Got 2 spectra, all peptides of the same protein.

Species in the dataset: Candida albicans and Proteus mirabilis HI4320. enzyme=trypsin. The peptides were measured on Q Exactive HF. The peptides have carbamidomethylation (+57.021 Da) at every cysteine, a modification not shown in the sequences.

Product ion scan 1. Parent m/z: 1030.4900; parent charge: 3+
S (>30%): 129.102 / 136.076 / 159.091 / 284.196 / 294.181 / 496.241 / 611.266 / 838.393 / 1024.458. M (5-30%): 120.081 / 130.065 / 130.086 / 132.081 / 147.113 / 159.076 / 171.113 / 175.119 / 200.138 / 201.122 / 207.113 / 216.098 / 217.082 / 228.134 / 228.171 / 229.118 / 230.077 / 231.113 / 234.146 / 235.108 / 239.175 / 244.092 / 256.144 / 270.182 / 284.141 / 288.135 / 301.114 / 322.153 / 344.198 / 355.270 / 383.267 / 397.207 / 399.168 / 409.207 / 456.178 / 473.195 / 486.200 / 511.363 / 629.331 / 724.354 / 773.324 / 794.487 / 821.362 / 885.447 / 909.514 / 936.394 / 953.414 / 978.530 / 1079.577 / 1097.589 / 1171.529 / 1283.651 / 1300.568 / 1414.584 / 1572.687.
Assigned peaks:
120.081 → Imm-F
129.102 → y_1-H2O
130.086 → y_1-NH3
136.076 → Imm-Y
147.113 → y_1
159.076 → internal GT
159.091 → Imm-W
171.113 → b_2
200.138 → internal NL-CO
201.122 → internal LD-CO
207.113 → internal YA-CO
216.098 → internal TN
228.134 → internal NL
228.171 → internal VK
229.118 → internal LD
230.077 → internal DN
235.108 → internal YA
244.092 → internal NE
256.144 → internal PW-CO
270.182 → internal GIV
284.141 → internal PW
284.196 → b_3
288.135 → internal TW
294.181 → y_2
301.114 → internal ADN
355.270 → a_4
383.267 → b_4
399.168 → internal PWN(+0.98)
409.207 → y_3
486.200 → internal PWN(+0.98)S
496.241 → y_4
511.363 → b_5
611.266 → y_5
724.354 → y_6
773.324 → internal PWN(+0.98)STW
794.487 → b_7
821.362 → y_7-NH3
838.393 → y_7
909.514 → b_8
936.394 → y_8-NH3
953.414 → y_8
978.530 → b_9-H2O
1024.458 → y_9
1079.577 → b_10-H2O
1097.589 → b_10
1171.529 → y_10
1300.568 → y_11
1572.687 → y_14
First choice: LGIVKPWN(+0.98)STWYAGTNEFADNLDSDFK
How sure: 98%

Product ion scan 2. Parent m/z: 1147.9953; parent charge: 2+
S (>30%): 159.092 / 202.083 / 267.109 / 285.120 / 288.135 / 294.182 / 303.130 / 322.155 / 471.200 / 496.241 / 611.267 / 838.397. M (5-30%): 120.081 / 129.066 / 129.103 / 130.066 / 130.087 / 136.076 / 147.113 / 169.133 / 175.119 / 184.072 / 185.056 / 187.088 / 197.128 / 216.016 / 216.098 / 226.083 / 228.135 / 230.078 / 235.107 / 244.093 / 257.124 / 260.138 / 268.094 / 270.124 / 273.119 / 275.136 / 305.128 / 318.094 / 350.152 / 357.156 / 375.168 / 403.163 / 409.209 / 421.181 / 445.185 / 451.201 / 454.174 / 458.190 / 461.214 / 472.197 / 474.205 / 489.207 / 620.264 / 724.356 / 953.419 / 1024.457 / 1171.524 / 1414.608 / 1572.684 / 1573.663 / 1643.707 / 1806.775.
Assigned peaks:
120.081 → Imm-F
129.066 → internal AG
129.103 → y_1-H2O
130.087 → y_1-NH3
136.076 → Imm-Y
147.113 → y_1
159.092 → Imm-W
184.072 → b_2-H2O
185.056 → b_2-NH3
202.083 → b_2
216.098 → internal TN
226.083 → internal NE-H2O
228.135 → internal NL
230.078 → internal DN
235.107 → internal YA
244.093 → internal NE
260.138 → internal TW-CO
270.124 → internal TW-H2O
273.119 → internal GTN
275.136 → a_3
285.120 → b_3-H2O
288.135 → internal TW
294.182 → y_2
303.130 → b_3
318.094 → internal DSD
322.155 → internal WY-CO
350.152 → internal WY
357.156 → internal STW-H2O
375.168 → internal STW
409.209 → y_3
451.201 → internal TWY
458.190 → internal DNLD
461.214 → a_4
471.200 → b_4-H2O
489.207 → b_4
496.241 → y_4
611.267 → y_5
724.356 → y_6
838.397 → y_7
953.419 → y_8
1024.457 → y_9
1171.524 → y_10
1414.608 → y_12
1572.684 → y_14
1643.707 → y_15
1806.775 → y_16
First choice: NSTWYAGTNEFADNLDSDFK
How sure: 99%

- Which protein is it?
  Small ribosomal subunit protein uS3 (rpsC, B4F1J0, Proteus mirabilis).

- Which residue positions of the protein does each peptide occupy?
  LGIVKPWNSTWYAGTNEFADNLDSDFK (12-38), NSTWYAGTNEFADNLDSDFK (19-38).

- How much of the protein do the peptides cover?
  The covered part amounts to 27 of 233 residues (12%).